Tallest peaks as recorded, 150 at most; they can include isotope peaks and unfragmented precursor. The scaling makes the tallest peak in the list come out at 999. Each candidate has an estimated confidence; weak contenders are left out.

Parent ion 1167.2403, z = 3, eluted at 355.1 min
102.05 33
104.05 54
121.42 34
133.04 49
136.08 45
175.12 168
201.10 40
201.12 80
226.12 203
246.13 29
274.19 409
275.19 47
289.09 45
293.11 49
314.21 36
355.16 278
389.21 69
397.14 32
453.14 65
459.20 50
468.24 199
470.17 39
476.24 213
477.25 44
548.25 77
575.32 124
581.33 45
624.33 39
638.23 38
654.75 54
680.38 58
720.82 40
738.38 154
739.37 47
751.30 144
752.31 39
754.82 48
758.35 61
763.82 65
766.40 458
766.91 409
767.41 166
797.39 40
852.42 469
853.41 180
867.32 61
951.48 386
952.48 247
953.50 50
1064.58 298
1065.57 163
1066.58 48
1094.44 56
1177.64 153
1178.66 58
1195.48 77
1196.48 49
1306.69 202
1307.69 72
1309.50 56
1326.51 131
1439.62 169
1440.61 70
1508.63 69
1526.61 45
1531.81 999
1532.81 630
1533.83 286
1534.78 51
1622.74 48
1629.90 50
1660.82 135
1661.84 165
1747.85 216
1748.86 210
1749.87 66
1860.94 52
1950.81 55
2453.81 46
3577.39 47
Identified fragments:
  102.05 immonium E
  104.05 immonium M
  133.04 immonium C(cam)
  136.08 immonium Y
  175.12 y1
  201.12 int. IS
  226.12 int. PQ
  274.19 y2
  275.19 y2+i
  289.09 int. C[+57.0215]Q
  293.11 b2
  314.21 int. ISL
  355.16 int. EPQ
  389.21 y3
  453.14 b3
  468.24 int. PQEL
  476.24 y4
  477.25 y4+i
  575.32 y5
  581.33 int. PQELL
  638.23 b5
  738.38 y6
  739.37 y6+i
  751.30 b6
  752.31 b6+i
  766.40 y13^2
  766.91 y13^2+i
  767.41 y13^2+2i
  852.42 y7
  853.41 y7+i
  951.48 y8
  952.48 y8+i
  1064.58 y9
  1094.44 b9
  1177.64 y10
  1195.48 b10
  1196.48 b10+i
  1306.69 y11
  1307.69 y11+i
  1309.50 b11-NH3
  1326.51 b11
  1439.62 b12
  1508.63 b13-H2O
  1531.81 y13
  1532.81 y13+i
  1660.82 y14
  1661.84 y14+i
  1747.85 y15
  1748.86 y15+i
  1749.87 y15+2i
  1860.94 y16
Best hit: YEC[+57.0215]QGLDLDTMISLLSEPQELLVNYVSDVR
Confidence: 99%
Molecular formula: C152H243N37O53S2
Intensity explained: 83%
Protein: Cell surface glycoprotein MUC18 (MCAM, P43121)
Stretches of unproven order: Y1-E2, Q4-G5, D7-D9, S13-L14, P18-Q19

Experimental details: Biological source: Homo sapiens. Digestion protease: trypsin. The data were collected using HCD fragmentation.